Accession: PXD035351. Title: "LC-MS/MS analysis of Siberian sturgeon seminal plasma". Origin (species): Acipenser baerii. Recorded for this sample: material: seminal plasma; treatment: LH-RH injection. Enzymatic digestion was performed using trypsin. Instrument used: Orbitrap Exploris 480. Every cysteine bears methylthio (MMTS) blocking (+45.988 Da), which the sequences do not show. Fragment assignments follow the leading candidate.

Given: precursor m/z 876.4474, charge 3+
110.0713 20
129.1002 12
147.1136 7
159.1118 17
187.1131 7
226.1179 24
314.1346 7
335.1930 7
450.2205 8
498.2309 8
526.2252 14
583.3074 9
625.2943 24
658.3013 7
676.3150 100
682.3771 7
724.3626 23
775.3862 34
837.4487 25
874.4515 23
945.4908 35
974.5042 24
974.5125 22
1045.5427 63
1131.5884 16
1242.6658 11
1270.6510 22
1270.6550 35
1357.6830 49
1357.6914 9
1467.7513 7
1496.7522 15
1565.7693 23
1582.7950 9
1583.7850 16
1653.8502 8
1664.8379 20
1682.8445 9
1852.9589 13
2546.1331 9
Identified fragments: 147.1136: y1, 335.1930: y3, 450.2205: y4, 676.3150: y6, 775.3862: y7, 874.4515: y8, 945.4908: y9, 1131.5884: y11, 1357.6830: y13, 1582.7950: y15, 526.2252: b5, 625.2943: b6, 724.3626: b7, 837.4487: b8, 974.5042: b9, 1045.5427: b10, 1270.6550: b12, 1496.7522: b14, 1583.7850: b15, 1682.8445: b16, 1852.9589: b18, 658.3013: y6-H2O, 1565.7693: b15-H2O, 1664.8379: b16-H2O, 159.1118: a2, 498.2309: a5, 1242.6658: a12, 226.1179: internal PQ, 314.1346: internal PES, 583.3074: internal PESVAV, 110.0713: Imm-H
Likeliest peptide: SVDSHVVIHAPQPESVAVVPEDTSK, almost certain
Modified residues: none | Elemental formula: C114H183N31O40 | Mass error: -1.3 ppm | Matched intensity: 87% | Backbone bonds with an ion: 16 of 24 | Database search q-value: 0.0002 | Protein: RNA helicase (EOD39_0614, A0A444TZ99) | Neutral mass: 2626.320 Da